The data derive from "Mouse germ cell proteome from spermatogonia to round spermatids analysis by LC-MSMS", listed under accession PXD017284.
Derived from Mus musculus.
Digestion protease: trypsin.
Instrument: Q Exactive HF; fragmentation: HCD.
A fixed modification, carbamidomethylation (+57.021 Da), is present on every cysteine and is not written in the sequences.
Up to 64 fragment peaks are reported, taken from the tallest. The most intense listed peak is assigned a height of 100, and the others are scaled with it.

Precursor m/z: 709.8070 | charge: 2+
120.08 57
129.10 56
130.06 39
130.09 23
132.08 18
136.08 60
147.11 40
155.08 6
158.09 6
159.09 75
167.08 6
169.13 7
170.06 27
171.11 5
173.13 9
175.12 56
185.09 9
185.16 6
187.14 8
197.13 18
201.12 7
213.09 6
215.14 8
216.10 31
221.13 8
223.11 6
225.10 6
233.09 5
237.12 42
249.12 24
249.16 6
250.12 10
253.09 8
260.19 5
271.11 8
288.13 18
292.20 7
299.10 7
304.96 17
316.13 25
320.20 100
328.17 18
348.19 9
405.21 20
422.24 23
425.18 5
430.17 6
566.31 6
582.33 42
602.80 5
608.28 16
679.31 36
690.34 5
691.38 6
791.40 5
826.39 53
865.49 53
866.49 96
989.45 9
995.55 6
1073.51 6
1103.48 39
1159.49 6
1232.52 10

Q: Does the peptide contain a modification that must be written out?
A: None to report.

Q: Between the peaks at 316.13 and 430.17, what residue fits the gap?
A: The residue mass of asparagine (N) is 114.04, which matches the gap of 114.04.

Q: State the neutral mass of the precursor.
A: That works out to 1417.599 Da: (m/z − 1.00728) × 2.

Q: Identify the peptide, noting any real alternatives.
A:
* WENYFASTMNR: 99%

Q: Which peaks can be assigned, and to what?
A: {"120.08": "immonium F", "136.08": "immonium Y", "158.09": "y(1)-NH3+", "159.09": "immonium W", "175.12": "y(1)+", "288.13": "a(2)+", "316.13": "b(2)+", "425.18": "internal NYF", "430.17": "b(3)+", "608.28": "y(5)+", "679.31": "y(6)+", "826.39": "y(7)+", "989.45": "y(8)+", "1103.48": "y(9)+", "1232.52": "y(10)+"}

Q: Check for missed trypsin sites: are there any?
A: It has none.

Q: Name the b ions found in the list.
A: b2 and b3.

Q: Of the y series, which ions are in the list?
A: y1, y5, y6, y7, y8, y9 and y10.